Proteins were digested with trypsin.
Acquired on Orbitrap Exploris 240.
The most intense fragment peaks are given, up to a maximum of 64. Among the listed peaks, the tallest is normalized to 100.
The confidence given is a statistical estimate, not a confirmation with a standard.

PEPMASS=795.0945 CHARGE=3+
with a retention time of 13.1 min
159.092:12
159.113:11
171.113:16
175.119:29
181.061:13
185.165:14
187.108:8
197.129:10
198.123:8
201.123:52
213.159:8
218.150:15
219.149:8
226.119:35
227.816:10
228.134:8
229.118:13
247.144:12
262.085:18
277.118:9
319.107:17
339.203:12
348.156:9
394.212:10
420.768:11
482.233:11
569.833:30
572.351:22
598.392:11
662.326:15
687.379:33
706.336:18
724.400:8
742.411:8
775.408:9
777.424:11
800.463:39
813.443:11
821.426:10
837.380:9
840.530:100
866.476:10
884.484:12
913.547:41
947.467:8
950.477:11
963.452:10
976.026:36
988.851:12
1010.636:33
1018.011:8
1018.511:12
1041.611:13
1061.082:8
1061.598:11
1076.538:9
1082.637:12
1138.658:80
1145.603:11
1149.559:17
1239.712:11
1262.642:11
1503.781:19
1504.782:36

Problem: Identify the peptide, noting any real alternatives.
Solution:
1. VAGTAAASLAAMETPQLIDNLAVR 0.99

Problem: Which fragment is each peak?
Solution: 175.119 = y1 +R, 572.351 = y5, 687.379 = y6 +D, 800.463 = y7 +I, 913.547 = y8 +L, 1041.611 = y9 +Q, 1138.658 = y10 +P, 569.833 = y10^2, 1239.712 = y11 +T, 171.113 = b2 +VA, 228.134 = b3 +G, 742.411 = b9, 813.443 = b10 +A, 884.484 = b11 +A, 724.400 = b9-H2O, 866.476 = b11-H2O, 339.203 = internal PQL

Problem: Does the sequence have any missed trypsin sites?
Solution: It has none.

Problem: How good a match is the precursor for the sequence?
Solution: The mass error is +1.7 ppm, as the calculated m/z is 795.0932.

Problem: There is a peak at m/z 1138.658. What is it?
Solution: For m/z 1138.658, the assignment is y10: the last 10 residues (PQLIDNLAVR), charge 1+.